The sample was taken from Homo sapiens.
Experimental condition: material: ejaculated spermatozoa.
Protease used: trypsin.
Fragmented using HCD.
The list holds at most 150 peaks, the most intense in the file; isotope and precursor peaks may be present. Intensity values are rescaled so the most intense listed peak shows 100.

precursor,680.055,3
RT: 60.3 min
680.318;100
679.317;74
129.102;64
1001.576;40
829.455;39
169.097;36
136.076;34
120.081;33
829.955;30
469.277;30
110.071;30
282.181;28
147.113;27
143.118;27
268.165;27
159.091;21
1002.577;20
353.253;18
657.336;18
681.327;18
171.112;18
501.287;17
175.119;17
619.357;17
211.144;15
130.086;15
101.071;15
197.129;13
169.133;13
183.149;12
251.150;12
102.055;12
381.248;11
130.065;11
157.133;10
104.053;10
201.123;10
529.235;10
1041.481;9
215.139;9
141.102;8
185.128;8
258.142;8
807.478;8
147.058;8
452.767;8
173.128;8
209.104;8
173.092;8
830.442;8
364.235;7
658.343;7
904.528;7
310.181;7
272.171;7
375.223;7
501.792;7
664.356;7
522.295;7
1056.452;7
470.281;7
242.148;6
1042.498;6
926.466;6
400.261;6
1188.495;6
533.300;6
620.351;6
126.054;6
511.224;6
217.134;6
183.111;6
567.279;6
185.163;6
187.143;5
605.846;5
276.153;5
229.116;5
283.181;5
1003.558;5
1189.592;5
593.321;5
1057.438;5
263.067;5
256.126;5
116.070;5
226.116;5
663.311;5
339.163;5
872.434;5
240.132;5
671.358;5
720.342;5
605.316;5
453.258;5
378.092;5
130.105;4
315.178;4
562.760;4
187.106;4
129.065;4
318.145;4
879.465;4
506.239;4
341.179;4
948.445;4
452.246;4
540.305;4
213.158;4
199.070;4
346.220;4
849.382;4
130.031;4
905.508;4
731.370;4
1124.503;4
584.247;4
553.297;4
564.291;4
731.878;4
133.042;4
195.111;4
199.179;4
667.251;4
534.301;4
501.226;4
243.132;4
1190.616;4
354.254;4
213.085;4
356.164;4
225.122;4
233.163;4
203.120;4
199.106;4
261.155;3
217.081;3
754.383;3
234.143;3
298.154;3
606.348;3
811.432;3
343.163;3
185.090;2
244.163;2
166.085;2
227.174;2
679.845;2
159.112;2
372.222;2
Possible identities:
- LPAVPASSWKPPPGLAPPQK | 90%
Modifications: none | Protein match: Golgi-associated RAB2 interactor protein 5B (GARIN5B, Q8N5Q1) | Residues: 422-441 | Taxon: Homo sapiens | Order taken from the database: L1-P2, P5-K10, P13-L15, P18-Q19
Fragment ions: 147.113 -> y1, 372.222 -> y3, 469.277 -> y4, 540.305 -> y5, 807.478 -> y8, 904.528 -> y9, 452.767 -> y9^2, 1001.576 -> y10, 501.287 -> y10^2, 829.455 -> y16^2, 211.144 -> b2, 282.181 -> b3, 381.248 -> b4, 129.102 -> y1-18, 130.086 -> y1-17, 258.142 -> y2-17, 452.246 -> y4-17, 905.508 -> y18-18^2, 183.149 -> a2, 353.253 -> a4, 242.148 -> internal-GLA, 256.126 -> internal-PAS, 268.165 -> internal-PAV, 343.163 -> internal-PASS, 529.235 -> internal-PASSW, 657.336 -> internal-PASSWK, 101.071 -> imm. Q, 159.091 -> imm. W, 283.181 -> b3 isotope, 354.254 -> a4 isotope, 470.281 -> y4 isotope, 501.792 -> y10^2 isotope, 658.343 -> internal-PASSWK isotope, 829.955 -> y16^2 isotope, 1002.577 -> y10 isotope